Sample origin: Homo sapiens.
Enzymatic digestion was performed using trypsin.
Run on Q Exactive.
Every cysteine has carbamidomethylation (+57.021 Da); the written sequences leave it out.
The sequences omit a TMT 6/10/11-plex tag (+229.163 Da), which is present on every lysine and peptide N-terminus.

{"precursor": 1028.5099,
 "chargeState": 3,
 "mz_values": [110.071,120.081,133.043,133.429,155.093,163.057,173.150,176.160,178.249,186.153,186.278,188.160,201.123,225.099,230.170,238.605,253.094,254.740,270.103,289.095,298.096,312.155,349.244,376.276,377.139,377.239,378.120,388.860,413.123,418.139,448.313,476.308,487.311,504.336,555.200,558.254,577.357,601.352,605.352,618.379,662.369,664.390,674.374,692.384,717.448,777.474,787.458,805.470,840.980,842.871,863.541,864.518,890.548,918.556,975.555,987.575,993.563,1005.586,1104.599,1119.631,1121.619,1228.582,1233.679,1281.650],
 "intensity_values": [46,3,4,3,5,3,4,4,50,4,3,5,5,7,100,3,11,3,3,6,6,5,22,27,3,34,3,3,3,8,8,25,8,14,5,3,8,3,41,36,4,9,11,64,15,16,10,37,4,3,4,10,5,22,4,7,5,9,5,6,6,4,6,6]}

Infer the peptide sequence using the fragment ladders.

Precursor neutral mass is 3082.508 Da (m/z 1028.5099, charge state 3+).

y series, read from the C-terminus, beginning at water plus a proton (19.018):
y1 376.276: +357.258 = K(+229.16)
y2 504.336: +128.060 = Q
y3 618.379: +114.043 = N
y4 717.448: +99.069 = V
y5 864.518: +147.070 = F
y6 993.563: +129.045 = E
y7 1121.619: +128.056 = Q
y8 1281.650: +160.031 = C(+57.02)
From the final y ion to the full peptide (MH+): 1801.87 = an unread stretch

b series, N-terminal end first, starting from the mass of a proton (1.007):
b1 377.239: +376.232 = F with the terminal +229.16
b2 476.308: +99.069 = V
b3 605.352: +129.044 = E
b4 692.384: +87.032 = S
b5 805.470: +113.086 = L/I
b6 918.556: +113.086 = L/I
b7 1005.586: +87.030 = S
b8 1119.631: +114.045 = N
b9 1233.679: +114.048 = N

b 1233.679 plus y 1281.650 differs from the neutral mass plus two protons by 569.19 = an unread stretch

The steps fix FVESLLSNN[gap 569.19]CQEFVNQK, where a mass stands for residues that they leave open. L stands for leucine or isoleucine, which have the same mass.

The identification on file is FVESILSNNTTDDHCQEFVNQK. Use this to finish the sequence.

The gap of 569.19 is TTDDH, calculated 569.208.
Peptide mass: 3082.507 Da (calculated).

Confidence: 99%
Fragment matches: 110.071 [imm. H] | 120.081 [imm. F] | 133.043 [imm. C(cam)] | 201.123 [internal-SI] | 225.099 [internal-DH-28] | 230.170 [whole tag] | 253.094 [internal-DH] | 270.103 [internal-HC-28] | 289.095 [internal-CQ] | 298.096 [internal-HC] | 349.244 [a1] | 376.276 [y1] | 377.239 [b1] | 413.123 [internal-DHC] | 418.139 [internal-CQE] | 448.313 [a2] | 476.308 [b2] | 487.311 [y2-17] | 504.336 [y2] | 555.200 [internal-HCQE] | 577.357 [a3] | 601.352 [y3-17] | 605.352 [b3] | 618.379 [y3] | 664.390 [a4] | 674.374 [b4-18] | 692.384 [b4] | 717.448 [y4] | 777.474 [a5] | 787.458 [b5-18] | 805.470 [b5] | 864.518 [y5] | 918.556 [b6] | 975.555 [y6-18] | 987.575 [b7-18] | 993.563 [y6] | 1005.586 [b7] | 1104.599 [y7-17] | 1119.631 [b8] | 1121.619 [y7] | 1233.679 [b9] | 1281.650 [y8]